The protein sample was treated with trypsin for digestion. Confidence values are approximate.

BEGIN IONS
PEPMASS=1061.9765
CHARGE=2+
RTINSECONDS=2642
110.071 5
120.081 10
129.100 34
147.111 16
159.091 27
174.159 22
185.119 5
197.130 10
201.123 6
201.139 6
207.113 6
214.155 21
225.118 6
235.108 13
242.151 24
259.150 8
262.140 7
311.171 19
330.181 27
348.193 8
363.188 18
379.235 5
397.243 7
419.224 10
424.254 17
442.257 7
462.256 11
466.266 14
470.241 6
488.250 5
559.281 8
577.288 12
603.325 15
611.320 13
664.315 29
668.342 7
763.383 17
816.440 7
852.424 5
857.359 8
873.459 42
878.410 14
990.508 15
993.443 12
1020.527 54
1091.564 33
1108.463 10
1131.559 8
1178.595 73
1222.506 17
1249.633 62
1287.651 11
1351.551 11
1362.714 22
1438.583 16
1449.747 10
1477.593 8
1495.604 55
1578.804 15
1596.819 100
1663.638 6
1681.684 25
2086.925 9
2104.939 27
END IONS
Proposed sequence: QLSLWGSENDDDVSDVTDK
Est. probability: 99%
Modified residues: none
Calculated monoisotopic mass: 2121.9338 Da
Precursor error: +2.2 ppm
Bond coverage: 16 of 18
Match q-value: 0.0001
Precursor neutral mass: 2121.938 Da
Peak annotations: 147.11 [y1] | 262.14 [y2] | 363.19 [y3] | 462.26 [y4] | 577.29 [y5] | 664.32 [y6] | 763.38 [y7] | 878.41 [y8] | 993.44 [y9] | 1108.46 [y10] | 1222.51 [y11] | 1351.55 [y12] | 1438.58 [y13] | 1495.60 [y14] | 1681.68 [y15] | 242.15 [b2] | 1477.59 [y14-H2O] | 311.17 [b3-H2O] | 424.25 [b4-H2O] | 611.32 [b5-NH3] | 668.34 [b6-NH3] | 214.16 [a2] | 159.09 [immonium W]